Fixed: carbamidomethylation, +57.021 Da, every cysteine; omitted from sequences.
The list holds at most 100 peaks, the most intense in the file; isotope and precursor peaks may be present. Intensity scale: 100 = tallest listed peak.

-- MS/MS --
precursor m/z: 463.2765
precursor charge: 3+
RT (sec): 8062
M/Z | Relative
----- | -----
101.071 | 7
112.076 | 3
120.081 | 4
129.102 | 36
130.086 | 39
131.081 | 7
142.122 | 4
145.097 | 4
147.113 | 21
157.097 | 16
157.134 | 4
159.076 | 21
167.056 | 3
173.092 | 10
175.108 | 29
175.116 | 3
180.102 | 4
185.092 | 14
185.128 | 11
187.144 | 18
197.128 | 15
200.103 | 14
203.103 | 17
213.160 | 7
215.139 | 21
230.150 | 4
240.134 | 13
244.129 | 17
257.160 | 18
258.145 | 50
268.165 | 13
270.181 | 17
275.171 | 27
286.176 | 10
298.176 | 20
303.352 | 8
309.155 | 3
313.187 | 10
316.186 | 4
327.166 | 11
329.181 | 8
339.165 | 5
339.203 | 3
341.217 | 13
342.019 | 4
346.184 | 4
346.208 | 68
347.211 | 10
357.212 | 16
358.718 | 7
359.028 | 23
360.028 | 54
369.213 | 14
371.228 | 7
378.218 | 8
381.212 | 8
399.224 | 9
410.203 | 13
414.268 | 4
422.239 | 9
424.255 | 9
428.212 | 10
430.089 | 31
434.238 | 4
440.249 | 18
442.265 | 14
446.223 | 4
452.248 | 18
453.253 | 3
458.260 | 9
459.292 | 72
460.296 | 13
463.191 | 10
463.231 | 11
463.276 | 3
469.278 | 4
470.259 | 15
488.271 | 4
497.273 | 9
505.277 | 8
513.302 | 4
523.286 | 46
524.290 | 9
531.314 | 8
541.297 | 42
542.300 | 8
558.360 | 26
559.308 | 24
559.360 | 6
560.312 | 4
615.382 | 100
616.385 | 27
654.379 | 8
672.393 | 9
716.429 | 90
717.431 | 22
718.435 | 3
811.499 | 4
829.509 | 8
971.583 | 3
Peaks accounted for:
m/z 101.07: imm(Q)
m/z 129.10: y1-H2O
m/z 130.09: y1-NH3
m/z 131.08: int TG-CO
m/z 145.10: int TA-CO
m/z 147.11: y1
m/z 157.10: int GV
m/z 157.13: int AI-CO
m/z 159.08: int TG
m/z 173.09: int TA
m/z 175.11: a2
m/z 185.09: b2-H2O
m/z 185.13: int AI
m/z 187.14: int TL-CO
m/z 197.13: int TL-H2O
m/z 200.10: int AQ
m/z 203.10: b2
m/z 213.16: int VL
m/z 215.14: int TL
m/z 230.15: y4 2+
m/z 244.13: int TAA
m/z 257.16: y2-H2O
m/z 258.15: y2-NH3
m/z 268.17: int LTA-H2O
m/z 270.18: int GVL
m/z 275.17: y2
m/z 286.18: int LTA
m/z 298.18: b3-H2O
m/z 313.19: int LAQ
m/z 316.19: b3
m/z 329.18: y3-NH3
m/z 341.22: int GVLA
m/z 346.21: y3
m/z 347.21: y3 iso1
m/z 357.21: int LTAA
m/z 358.72: y7 2+
m/z 371.23: int ITGV
m/z 399.22: b4-H2O
m/z 442.27: y4-NH3
m/z 459.29: y4
m/z 460.30: y4 iso1
m/z 463.28: prec 3+
m/z 470.26: b5-H2O
m/z 488.27: b5
m/z 531.31: a6
m/z 541.30: b6-H2O
m/z 542.30: b6-H2O iso1
m/z 558.36: y5
m/z 559.31: b6
m/z 559.36: y5 iso1
m/z 560.31: b6 iso1
m/z 615.38: y6
m/z 616.39: y6 iso1
m/z 654.38: b7-H2O
m/z 672.39: b7
m/z 716.43: y7
m/z 717.43: y7 iso1
m/z 718.44: y7 iso2
m/z 811.50: y8-H2O
m/z 829.51: y8
m/z 971.58: y10
Top candidate: TTLTAAITGVLAQK
ID confidence: 0.99
Cleavages seen: 12 of 13
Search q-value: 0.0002
Protein: Elongation factor Tu (tuf, B9L7I8)
Stretches of unproven order: none

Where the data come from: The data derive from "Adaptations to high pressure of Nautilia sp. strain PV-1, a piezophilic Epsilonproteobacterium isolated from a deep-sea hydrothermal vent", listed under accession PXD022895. The sample is from Nautilia sp. PV-1. Experimental condition: strain: PV-1; material: cells; genome: NZ_CP026530. The proteins had been digested by trypsin. Tandem mass spectra were obtained on Q Exactive HF.